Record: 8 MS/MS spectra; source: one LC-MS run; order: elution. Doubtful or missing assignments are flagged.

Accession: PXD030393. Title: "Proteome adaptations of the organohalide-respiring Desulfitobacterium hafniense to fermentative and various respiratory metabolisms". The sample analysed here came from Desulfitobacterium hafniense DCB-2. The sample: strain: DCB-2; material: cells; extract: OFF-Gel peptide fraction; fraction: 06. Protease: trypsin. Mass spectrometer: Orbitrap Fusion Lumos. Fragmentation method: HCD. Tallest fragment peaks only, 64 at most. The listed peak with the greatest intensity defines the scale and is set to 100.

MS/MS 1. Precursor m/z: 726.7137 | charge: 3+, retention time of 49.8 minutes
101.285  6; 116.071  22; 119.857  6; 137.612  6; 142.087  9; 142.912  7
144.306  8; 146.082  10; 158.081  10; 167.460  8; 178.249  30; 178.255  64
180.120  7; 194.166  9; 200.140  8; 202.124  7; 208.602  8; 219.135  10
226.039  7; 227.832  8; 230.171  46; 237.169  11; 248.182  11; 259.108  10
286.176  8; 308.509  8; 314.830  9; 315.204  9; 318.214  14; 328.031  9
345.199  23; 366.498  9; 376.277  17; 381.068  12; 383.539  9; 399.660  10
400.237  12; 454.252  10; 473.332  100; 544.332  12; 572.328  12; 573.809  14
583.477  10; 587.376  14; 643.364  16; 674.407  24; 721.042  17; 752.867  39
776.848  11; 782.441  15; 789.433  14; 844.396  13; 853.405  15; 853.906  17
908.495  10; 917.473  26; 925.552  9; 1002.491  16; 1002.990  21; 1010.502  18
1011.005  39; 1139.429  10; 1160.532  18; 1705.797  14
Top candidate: [+229.1629]-DNIARSSNSNTDSNPK[+229.1629], 0.99
Share of listed intensity explained: 45%
Protein: Flotillin-like protein FloA (floA, B8FYJ9)
Protein positions: 317-332
Species: Desulfitobacterium hafniense
Neutral mass: 2177.119 Da
Residues whose order the peaks leave open: N2-I3, S6-T11
Marked peaks:
  473.332 y2
  230.171 intact tag
  752.867 b12++
  917.473 y15++
  674.407 y4
  345.199 b1
  376.277 y1
  853.906 b14++ isotope
  721.042 prec-NH3+++
  643.364 b4
  782.441 b5-NH3
  853.405 b14++
  1705.797 b14
  587.376 y3
  789.433 y5
  844.396 b14-H2O++
  572.328 b3
  544.332 a3
  400.237 b5++
  237.169 y2++

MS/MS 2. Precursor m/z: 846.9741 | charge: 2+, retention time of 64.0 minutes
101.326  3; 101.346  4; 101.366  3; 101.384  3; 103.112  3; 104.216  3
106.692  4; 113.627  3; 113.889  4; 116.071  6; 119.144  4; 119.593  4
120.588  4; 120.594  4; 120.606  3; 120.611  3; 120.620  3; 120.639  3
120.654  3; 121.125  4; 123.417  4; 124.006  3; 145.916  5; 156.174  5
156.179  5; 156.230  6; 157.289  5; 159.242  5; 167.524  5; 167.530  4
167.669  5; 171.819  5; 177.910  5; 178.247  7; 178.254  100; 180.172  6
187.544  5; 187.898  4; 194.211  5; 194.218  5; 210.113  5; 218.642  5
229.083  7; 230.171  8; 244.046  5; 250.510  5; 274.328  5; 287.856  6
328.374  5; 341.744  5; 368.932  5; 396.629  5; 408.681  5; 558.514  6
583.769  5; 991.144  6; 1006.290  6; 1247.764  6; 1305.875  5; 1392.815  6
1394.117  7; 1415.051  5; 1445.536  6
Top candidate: none found
Neutral mass: 1691.934 Da

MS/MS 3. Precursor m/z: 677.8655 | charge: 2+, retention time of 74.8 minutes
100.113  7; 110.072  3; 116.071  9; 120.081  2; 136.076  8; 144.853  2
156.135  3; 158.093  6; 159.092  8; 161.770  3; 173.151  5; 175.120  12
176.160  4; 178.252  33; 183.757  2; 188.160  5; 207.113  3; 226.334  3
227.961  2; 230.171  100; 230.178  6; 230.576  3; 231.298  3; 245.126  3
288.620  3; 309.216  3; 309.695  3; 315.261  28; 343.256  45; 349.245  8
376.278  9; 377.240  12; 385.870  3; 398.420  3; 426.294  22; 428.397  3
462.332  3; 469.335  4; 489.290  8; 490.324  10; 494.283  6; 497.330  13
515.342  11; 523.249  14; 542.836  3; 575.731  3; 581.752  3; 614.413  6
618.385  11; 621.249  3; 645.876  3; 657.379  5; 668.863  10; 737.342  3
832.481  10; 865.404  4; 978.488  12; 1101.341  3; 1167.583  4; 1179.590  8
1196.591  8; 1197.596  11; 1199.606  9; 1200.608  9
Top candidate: [+229.1629]-FIQVDSSSSR, 0.80
Neutral mass: 1353.716 Da
Marked peaks:
  230.171 intact tag
  523.249 y5
  377.240 b1
  175.120 y1
  978.488 y9
  618.385 b3
  832.481 b5
  668.863 prec-H2O++
  490.324 b2
  349.245 a1
  158.093 y1-NH3
  865.404 y8
  737.342 y7
  462.332 a2
  621.249 y6-NH3
  245.126 y2-NH3
  120.081 immonium F

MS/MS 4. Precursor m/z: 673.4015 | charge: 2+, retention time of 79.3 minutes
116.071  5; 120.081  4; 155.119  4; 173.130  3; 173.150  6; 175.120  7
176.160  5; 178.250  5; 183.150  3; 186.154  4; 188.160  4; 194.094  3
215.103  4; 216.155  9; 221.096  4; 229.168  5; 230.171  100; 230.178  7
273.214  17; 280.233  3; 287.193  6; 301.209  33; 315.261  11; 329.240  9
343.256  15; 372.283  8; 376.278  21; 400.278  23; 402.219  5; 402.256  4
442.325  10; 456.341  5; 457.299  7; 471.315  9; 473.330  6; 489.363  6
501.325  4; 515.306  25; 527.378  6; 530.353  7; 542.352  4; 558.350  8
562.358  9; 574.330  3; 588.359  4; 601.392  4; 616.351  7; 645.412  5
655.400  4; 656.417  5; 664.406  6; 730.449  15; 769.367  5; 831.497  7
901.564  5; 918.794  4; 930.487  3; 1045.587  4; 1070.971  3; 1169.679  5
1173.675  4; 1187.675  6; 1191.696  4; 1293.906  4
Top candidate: [+229.1629]-AVDTPAWK[+229.1629], 0.80
Neutral mass: 1344.788 Da
Marked peaks:
  230.171 intact tag
  301.209 b1
  515.306 b3
  400.278 b2
  376.278 y1
  273.214 a1
  730.449 y4
  562.358 y2
  372.283 a2
  831.497 y5
  616.351 b4
  588.359 a4
  1045.587 y7

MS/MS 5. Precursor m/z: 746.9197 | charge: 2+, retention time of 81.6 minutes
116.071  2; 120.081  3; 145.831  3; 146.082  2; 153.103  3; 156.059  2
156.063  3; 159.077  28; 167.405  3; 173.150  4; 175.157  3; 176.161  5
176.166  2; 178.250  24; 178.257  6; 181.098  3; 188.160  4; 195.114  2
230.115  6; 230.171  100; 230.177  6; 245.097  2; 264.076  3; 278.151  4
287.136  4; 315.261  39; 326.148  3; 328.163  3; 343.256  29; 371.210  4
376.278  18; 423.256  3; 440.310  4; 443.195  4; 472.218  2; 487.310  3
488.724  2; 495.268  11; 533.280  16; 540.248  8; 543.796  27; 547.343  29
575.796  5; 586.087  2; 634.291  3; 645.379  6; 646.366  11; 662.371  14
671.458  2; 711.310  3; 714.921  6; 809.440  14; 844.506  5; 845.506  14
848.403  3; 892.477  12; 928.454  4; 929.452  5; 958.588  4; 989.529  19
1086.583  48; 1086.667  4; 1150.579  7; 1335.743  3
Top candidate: [+229.1629]-IPPM[+15.9949]FDGNK[+229.1629], 0.80
Neutral mass: 1491.825 Da
Marked peaks:
  230.171 intact tag
  1086.583 y8-CH4SO
  315.261 a1
  343.256 b1
  547.343 y3
  543.796 y8-CH4SO++
  989.529 y7-CH4SO
  376.278 y1
  809.440 y5
  662.371 y4
  892.477 y6-CH4SO
  1150.579 y8
  714.921 prec-CH4SO++
  575.796 y8++
  440.310 b2
  120.081 immonium F

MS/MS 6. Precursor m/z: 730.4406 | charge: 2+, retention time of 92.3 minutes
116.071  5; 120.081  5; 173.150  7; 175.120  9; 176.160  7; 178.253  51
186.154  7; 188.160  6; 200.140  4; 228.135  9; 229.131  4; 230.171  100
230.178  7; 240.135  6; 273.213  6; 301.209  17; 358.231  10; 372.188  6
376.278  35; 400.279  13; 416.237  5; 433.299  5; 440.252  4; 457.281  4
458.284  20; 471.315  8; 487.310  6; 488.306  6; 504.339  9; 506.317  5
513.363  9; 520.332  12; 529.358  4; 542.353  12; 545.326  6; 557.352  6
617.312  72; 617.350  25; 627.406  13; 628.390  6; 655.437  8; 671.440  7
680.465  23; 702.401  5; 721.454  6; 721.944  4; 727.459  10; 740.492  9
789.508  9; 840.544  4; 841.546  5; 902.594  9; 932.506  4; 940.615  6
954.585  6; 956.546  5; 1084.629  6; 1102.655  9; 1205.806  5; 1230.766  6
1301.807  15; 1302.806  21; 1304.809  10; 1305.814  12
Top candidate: [+229.1629]-QLALWDQK[+229.1629], 0.80
Neutral mass: 1458.867 Da
Marked peaks:
  230.171 intact tag
  376.278 y1
  542.353 b3
  358.231 b1
  504.339 y2
  1102.655 y7
  471.315 b2
  655.437 b4
  487.310 y2-NH3
  956.546 b6

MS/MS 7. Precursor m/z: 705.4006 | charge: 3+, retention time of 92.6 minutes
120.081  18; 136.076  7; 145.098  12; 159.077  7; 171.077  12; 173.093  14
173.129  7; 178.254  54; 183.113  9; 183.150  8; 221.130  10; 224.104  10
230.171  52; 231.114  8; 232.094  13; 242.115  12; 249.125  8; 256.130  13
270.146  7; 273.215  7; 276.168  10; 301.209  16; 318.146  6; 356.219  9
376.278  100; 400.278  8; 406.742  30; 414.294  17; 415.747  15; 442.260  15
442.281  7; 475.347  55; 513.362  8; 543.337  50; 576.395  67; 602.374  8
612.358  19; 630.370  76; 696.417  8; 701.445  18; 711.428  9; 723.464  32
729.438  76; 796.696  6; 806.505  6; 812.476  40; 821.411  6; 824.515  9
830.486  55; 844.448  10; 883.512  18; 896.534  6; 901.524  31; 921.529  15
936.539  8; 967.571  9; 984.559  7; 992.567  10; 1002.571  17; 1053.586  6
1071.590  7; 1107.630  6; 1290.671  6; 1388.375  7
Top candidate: no peptide assigned
Neutral mass: 2113.180 Da

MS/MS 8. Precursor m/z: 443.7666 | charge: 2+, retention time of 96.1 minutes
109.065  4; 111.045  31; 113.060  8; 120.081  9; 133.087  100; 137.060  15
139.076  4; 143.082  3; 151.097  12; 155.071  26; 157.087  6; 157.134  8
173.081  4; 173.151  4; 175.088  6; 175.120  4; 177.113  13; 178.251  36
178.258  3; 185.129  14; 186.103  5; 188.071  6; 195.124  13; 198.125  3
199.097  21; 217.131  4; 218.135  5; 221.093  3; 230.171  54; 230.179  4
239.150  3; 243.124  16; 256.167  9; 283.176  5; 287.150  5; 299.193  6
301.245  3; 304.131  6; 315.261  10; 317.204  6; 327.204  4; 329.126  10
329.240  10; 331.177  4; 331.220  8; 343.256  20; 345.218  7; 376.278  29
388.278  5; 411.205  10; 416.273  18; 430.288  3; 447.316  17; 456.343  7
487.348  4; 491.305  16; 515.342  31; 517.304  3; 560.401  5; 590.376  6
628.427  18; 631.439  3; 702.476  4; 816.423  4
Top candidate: no peptide assigned
Neutral mass: 885.519 Da